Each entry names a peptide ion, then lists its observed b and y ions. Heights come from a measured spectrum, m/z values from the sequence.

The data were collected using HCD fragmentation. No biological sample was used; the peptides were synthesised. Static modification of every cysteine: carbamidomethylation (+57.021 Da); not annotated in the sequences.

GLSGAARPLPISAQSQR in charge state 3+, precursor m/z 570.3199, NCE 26
> 171.113	0.110 = b2
> 258.145	0.030 = b3
> 338.672	0.020 = y6²⁺
> 390.210	0.040 = y3
> 412.243	0.030 = b9²⁺
> 443.741	0.090 = y8²⁺
> 460.769	0.090 = b10²⁺
> 517.311	0.020 = b11²⁺
> 518.268	0.070 = y4
> 560.827	0.010 = b12²⁺
> 589.305	0.070 = y5
> 613.342	0.020 = b7
> 626.860	0.020 = y11²⁺
> 662.378	0.120 = y12²⁺
> 676.337	0.230 = y6
> 697.897	0.070 = y13²⁺
> 726.408	0.280 = y14²⁺
> 769.924	1.000 = y15²⁺
> 789.421	0.040 = y7
> 823.478	0.080 = b9
> 886.474	0.050 = y8
> 1033.615	0.010 = b11

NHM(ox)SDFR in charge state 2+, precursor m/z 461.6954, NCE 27
> 175.119	0.040 = y1
> 252.109	0.400 = b2
> 322.187	1.000 = y2
> 399.145	0.040 = b3
> 404.674	0.220 = y6²⁺
> 437.214	0.020 = y3
> 524.246	0.130 = y4
> 601.203	0.190 = b5
> 671.282	0.280 = y5

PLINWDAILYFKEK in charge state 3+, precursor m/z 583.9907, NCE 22
> 147.113	0.050 = y1
> 211.144	0.370 = b2
> 276.155	0.040 = y2
> 324.228	0.080 = b3
> 357.695	0.130 = y5²⁺
> 404.250	0.050 = y3
> 414.237	0.320 = y6²⁺
> 438.271	0.040 = b4
> 470.779	0.130 = y7²⁺
> 506.297	0.130 = y8²⁺
> 551.319	0.220 = y4
> 563.811	0.040 = y9²⁺
> 624.350	0.040 = b5
> 656.850	0.080 = y10²⁺
> 713.872	0.310 = y11²⁺
> 714.382	0.760 = y5
> 739.377	0.130 = b6
> 770.414	1.000 = y12²⁺
> 802.430	0.070 = b13²⁺
> 810.414	0.410 = b7
> 826.956	0.270 = y13²⁺
> 827.466	0.700 = y6
> 923.499	0.290 = b8
> 940.550	0.070 = y7
> 1011.587	0.030 = y8
> 1036.583	0.070 = b9
> 1126.614	0.020 = y9

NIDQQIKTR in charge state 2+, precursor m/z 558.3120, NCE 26
> 175.119	0.080 = y1
> 228.134	0.290 = b2
> 276.167	0.140 = y2
> 343.161	0.100 = b3
> 387.235	0.090 = y6²⁺
> 404.262	0.160 = y3
> 444.749	0.430 = y7²⁺
> 471.220	0.040 = b4
> 501.291	0.220 = y8²⁺
> 517.346	0.140 = y4
> 599.278	0.070 = b5
> 645.404	0.160 = y5
> 712.362	0.060 = b6
> 773.463	0.240 = y6
> 888.490	1.000 = y7
> 941.505	0.020 = b8

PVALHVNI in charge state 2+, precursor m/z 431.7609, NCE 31
> 132.102	0.300 = y1
> 197.128	0.630 = b2
> 246.145	0.250 = y2
> 259.658	0.840 = b5²⁺
> 268.166	0.630 = b3
> 309.192	0.210 = b6²⁺
> 345.213	0.140 = y3
> 366.214	0.470 = b7²⁺
> 381.250	0.240 = b4
> 482.272	0.470 = y4
> 518.309	1.000 = b5
> 617.377	0.150 = b6
> 666.393	0.550 = y6
> 731.420	0.110 = b7
> 765.462	0.330 = y7

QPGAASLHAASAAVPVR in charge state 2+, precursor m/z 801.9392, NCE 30
> 175.119	0.210 = y1
> 226.119	0.030 = b2
> 274.187	0.020 = y2
> 354.177	0.020 = b4
> 371.240	0.590 = y3
> 425.214	0.020 = b5
> 470.309	0.100 = y4
> 489.778	0.300 = y10²⁺
> 541.346	0.100 = y5
> 546.320	0.090 = y11²⁺
> 589.836	0.090 = y12²⁺
> 612.383	0.110 = y6
> 625.354	0.130 = y13²⁺
> 689.383	0.370 = y15²⁺
> 699.415	0.290 = y7
> 737.910	0.200 = y16²⁺
> 770.452	0.590 = y8
> 841.489	0.970 = y9
> 978.548	1.000 = y10
> 1091.632	0.290 = y11
> 1178.664	0.340 = y12
> 1249.701	0.220 = y13
> 1320.738	0.030 = y14
> 1377.760	0.250 = y15

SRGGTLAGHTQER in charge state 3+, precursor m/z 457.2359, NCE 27
> 175.119	0.300 = y1
> 244.140	0.010 = b2
> 286.661	0.030 = b6²⁺
> 304.162	0.040 = y2
> 322.180	0.030 = b7²⁺
> 335.667	0.430 = y5²⁺
> 364.178	0.230 = y6²⁺
> 399.696	0.160 = y7²⁺
> 419.220	0.310 = b9²⁺
> 432.220	0.270 = y3
> 456.238	0.040 = y8²⁺
> 459.231	0.190 = b5
> 469.744	0.160 = b10²⁺
> 533.268	1.000 = y4
> 533.773	0.050 = b11²⁺
> 535.273	0.020 = y10²⁺
> 563.784	0.130 = y11²⁺
> 572.315	0.380 = b6
> 598.294	0.300 = b12²⁺
> 643.352	0.260 = b7
> 670.327	0.150 = y5
> 700.374	0.790 = b8
> 727.348	0.310 = y6
> 798.385	0.110 = y7
> 837.433	0.010 = b9